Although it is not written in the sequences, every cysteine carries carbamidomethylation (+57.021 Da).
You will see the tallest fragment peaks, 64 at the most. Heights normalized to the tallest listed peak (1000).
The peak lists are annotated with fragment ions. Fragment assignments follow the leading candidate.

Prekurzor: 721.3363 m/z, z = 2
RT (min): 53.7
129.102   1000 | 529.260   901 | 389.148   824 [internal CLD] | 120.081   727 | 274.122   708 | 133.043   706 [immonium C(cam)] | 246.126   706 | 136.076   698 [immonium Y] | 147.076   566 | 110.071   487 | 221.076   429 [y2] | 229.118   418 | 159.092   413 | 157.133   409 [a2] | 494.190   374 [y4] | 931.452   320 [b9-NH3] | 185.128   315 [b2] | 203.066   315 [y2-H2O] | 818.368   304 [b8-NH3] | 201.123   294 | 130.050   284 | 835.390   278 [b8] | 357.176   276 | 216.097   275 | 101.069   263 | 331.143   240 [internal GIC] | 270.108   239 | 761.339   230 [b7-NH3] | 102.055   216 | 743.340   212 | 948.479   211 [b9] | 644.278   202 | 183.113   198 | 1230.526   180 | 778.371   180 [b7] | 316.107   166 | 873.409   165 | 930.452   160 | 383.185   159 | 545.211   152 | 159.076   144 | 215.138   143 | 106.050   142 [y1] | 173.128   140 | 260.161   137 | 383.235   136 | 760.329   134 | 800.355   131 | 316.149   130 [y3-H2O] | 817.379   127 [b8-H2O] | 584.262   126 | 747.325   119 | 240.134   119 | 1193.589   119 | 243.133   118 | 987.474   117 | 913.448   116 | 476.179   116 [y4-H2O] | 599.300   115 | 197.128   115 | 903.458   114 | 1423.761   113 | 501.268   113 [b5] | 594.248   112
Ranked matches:
- AITNTNYGICLDS | very high
Molecular formula: C60H96N16O23S; Calculated mass: 1440.6555 Da; Cleavages seen: 7 of 12; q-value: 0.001; Protein: Colipase (Clps, Q9CQC2); Organism: Mus musculus; Observed mass: 1440.658 Da; Order not shown by the fragments: A1-I2, T3-T5, N6-Y7, C10-L11

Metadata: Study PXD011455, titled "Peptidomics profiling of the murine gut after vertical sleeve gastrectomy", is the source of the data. Source organism: Mus musculus. No protease was added before measurement. Acquisition was done on Q Exactive.